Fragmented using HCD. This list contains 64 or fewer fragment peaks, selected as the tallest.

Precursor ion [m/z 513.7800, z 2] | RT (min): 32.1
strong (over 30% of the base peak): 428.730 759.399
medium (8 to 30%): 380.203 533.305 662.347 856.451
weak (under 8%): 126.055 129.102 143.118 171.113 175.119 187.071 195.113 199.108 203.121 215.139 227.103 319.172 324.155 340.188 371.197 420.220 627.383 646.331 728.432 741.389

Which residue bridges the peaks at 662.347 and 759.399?
The residue matching the gap of 97.052 is proline (P), residue mass 97.053.

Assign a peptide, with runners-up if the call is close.
AVPPELTGSR (highly likely, 90%)

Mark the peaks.
y1 at 175.119, y3 at 319.172, y4 at 420.220, y5 at 533.305, y6 at 662.347, y7 at 759.399, y7(2+) at 380.203, y8 at 856.451, y8(2+) at 428.730, b2 at 171.113, y7-H2O at 741.389, y7-H2O(2+) at 371.197, a2 at 143.118, int. PP at 195.113, int. PE-CO at 199.108, int. LT at 215.139, int. PE at 227.103, int. PPE at 324.155, int. PEL at 340.188